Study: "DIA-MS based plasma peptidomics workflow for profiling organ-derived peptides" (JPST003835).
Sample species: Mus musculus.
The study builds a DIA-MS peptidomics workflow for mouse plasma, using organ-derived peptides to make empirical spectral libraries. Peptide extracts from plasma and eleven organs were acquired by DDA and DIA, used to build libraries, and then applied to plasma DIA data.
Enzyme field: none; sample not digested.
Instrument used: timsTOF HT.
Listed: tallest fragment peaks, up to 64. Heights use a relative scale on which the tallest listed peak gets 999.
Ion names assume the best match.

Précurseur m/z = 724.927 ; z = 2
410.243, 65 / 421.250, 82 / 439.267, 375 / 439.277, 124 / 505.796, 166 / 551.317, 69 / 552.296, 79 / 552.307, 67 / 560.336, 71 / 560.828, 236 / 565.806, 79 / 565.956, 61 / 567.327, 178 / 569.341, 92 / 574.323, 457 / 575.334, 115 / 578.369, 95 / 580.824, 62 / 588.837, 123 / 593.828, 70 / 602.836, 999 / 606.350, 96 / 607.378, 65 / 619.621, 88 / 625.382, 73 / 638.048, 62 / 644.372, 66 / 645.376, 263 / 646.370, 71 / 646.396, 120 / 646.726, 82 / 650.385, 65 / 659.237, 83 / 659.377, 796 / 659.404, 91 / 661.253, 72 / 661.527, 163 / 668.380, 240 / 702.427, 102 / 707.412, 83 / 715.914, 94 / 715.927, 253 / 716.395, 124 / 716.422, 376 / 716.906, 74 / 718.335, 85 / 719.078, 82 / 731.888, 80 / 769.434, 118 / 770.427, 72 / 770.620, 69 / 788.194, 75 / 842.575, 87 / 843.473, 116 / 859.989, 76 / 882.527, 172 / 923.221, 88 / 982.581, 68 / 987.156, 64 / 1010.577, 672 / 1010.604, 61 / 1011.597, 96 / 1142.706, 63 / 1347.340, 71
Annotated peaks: 439.267 y4 | 567.327 y5 +Q | 843.473 y7 +YL | 769.434 b7 | 882.527 b8 +L | 1010.577 b9 +Q | 505.796 b9++ | 574.323 b10++ +H | 602.836 b11++ +G | 659.377 b12++ +L | 565.806 b10-NH3++ | 593.828 b11-H2O++ | 982.581 a9 | 715.914 p-H2O++ | 716.422 p-NH3++
Match: GPRPVVYLQHGLL (0.99)
Modified residues: none
Elemental formula: C68H109N19O16
Calculated mass: 1447.8300 Da
Bond coverage: 7 of 12
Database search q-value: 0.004
Protein: Lysosomal acid lipase/cholesteryl ester hydrolase (Lipa, Q9Z0M5)
Organism: Mus musculus
Neutral mass: 1447.839 Da